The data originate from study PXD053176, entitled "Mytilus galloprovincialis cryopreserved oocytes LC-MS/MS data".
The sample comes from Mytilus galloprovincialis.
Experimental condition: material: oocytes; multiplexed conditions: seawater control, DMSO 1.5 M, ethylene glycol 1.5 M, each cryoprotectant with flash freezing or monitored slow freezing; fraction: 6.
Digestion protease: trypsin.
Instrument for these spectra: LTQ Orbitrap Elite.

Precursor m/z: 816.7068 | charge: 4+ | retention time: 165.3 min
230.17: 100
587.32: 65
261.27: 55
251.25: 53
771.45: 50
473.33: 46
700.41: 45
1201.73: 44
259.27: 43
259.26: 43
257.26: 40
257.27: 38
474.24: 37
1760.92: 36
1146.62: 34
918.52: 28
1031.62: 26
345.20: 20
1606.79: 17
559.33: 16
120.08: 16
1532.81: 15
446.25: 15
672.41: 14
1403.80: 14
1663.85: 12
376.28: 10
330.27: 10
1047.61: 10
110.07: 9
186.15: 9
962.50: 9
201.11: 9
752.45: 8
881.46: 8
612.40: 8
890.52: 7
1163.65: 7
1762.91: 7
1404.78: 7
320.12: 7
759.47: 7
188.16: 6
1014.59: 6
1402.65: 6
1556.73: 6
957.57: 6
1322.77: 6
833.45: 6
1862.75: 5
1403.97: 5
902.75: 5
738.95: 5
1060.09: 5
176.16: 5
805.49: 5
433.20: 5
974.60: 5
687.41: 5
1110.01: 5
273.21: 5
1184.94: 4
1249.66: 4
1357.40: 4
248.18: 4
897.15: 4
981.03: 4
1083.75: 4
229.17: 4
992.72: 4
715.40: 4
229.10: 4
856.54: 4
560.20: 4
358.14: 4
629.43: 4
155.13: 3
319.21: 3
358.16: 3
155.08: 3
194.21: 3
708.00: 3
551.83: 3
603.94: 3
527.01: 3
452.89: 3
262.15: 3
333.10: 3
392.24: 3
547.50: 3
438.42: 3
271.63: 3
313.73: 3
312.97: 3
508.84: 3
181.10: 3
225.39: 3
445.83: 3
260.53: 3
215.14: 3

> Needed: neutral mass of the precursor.
3262.798 Da [(m/z − 1.00728) × 4].

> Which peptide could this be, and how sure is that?
(tmt)-DELIAFLDK(tmt)PMESN(deam)GIGPTFRPK(tmt) (high, 98%)

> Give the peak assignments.
376.28: y1 +K(tmt) | 473.33: y2 +P | 629.43: y3 +R | 974.60: y6 +PTF | 1031.62: y7 +G | 1201.73: y9 +GI | 1403.80: y11 +SN(deam) | 1760.92: y14 +PME | 345.20: b1 +(tmt)-D | 474.24: b2 +E | 587.32: b3 +L | 700.41: b4 +I | 771.45: b5 +A | 918.52: b6 +F | 1146.62: b8 +LD | 752.45: b9^2+ +K(tmt) | 612.40: y3-NH3 | 759.47: y4-NH3 | 957.57: y6-NH3 | 1014.59: y7-NH3 | 446.25: a2 | 559.33: a3 | 672.41: a4 | 890.52: a6 | 155.08: GP internal | 201.11: PM-CO internal | 229.10: PM internal | 358.14: PME internal | 560.20: PMESN(deam) internal | 715.40: K(tmt)PME internal | 120.08: imm F | 230.17: tag ion

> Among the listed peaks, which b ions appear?
b1, b2, b3, b4, b5, b6, b8 and b9.